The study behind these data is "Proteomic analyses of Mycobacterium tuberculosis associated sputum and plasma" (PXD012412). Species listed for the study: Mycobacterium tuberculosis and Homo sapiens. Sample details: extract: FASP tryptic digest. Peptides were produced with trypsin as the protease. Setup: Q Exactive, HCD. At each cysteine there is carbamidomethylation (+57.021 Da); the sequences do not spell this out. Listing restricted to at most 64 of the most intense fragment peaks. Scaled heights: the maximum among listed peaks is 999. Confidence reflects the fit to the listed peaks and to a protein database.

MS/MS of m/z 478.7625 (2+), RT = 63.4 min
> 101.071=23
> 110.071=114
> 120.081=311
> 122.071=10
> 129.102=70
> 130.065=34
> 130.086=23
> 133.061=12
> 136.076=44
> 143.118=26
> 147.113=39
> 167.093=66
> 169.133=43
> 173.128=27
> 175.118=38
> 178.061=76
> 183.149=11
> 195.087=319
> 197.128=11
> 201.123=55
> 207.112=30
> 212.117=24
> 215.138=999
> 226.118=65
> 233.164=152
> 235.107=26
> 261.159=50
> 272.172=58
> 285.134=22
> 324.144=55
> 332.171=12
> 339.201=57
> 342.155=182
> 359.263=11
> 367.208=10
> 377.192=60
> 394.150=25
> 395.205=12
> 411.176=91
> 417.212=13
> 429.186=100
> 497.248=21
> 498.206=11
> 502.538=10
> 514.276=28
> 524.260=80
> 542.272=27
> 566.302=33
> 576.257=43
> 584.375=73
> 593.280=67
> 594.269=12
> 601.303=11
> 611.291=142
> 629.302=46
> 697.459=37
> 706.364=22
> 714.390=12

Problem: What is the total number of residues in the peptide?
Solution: 9 residues in total.

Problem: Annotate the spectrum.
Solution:
y2	215.138
b2	195.087
b3	342.155
b4	429.186
b5	542.272
b6	629.302
y2-H2O	197.128
b3-H2O	324.144
b4-H2O	411.176
b5-H2O	524.260
b6-H2O	611.291
a2	167.093
a5	514.276
a6	601.303
internal SI-CO	173.128
internal SI	201.123
internal FS-CO	207.112
internal FS	235.107
internal HF	285.134
immonium H	110.071
immonium F	120.081

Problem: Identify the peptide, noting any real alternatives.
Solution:
1. GHFSISIPV (almost certain)

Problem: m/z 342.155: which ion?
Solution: m/z 342.155 is b3: the first 3 residues (GHF), charge 1+.

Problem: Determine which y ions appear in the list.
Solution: y2.

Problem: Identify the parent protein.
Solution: Alpha-2-macroglobulin (A2M, P01023, Homo sapiens), residues 522 to 530.